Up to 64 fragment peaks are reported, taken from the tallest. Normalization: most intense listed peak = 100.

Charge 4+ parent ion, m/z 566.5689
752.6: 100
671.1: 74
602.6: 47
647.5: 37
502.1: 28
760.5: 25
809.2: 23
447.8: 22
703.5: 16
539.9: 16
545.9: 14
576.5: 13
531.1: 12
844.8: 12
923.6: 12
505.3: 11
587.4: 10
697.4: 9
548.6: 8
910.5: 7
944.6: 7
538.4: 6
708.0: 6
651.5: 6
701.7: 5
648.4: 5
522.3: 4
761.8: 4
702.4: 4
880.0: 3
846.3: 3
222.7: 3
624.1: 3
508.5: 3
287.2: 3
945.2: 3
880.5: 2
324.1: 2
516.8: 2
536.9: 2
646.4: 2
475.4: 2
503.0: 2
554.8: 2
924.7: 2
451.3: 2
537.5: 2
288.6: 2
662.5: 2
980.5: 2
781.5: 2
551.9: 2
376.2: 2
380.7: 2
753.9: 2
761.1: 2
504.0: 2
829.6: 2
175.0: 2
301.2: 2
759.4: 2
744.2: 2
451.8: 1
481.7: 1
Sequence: [+304.2071]-AEAAIYHLQLFEELRR - 0.99
Mods: a TMTpro tag on the N-terminus
Molecular formula: C97[13C]7H164N26[15N]2O28
Monoisotopic mass: 2262.2445 Da
Mass error: +0.9 ppm
Cleavages seen: 12 of 15
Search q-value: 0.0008
Protein match: Pyruvate kinase PKM (Pkm, P52480)
Location: 385-400
Organism: Mus musculus
Observed mass: 2262.246 Da
Specificity: one end was not made by the enzyme
Residues whose order the peaks leave open: A1-E2, L14-R15
Interpreted peaks: y3(2+) 222.7, y10(3+) 447.8, y11(3+) 502.1, b2 505.3, b7(2+) 531.1, y8-18(2+) 536.9, y12(3+) 539.9, y8(2+) 545.9, b3 576.5, b8(2+) or y14(3+) 587.4, y9(2+) 602.6, b4 647.5, b4+i 648.4, b9(2+) 651.5, y10(2+) 671.1, b15(3+) 697.4, y5 702.4, b10(2+) 708.0, y11(2+) 752.6, b5 760.5, y12(2+) 809.2, y13(2+) 844.8, y14(2+) 880.0, b13(2+) 910.5, b6 923.6, b6+i 924.7

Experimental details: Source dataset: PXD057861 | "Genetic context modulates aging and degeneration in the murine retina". Material from Mus musculus was analysed. Recorded for this sample: material: retina; mixed conditions: nine mouse strains at 4, 12 and 18 months, both sexes, plus pooled carrier channel. The digestion used trypsin. Setup: Orbitrap Eclipse, CID. MS2 resolution: low (0.5 m/z tolerance).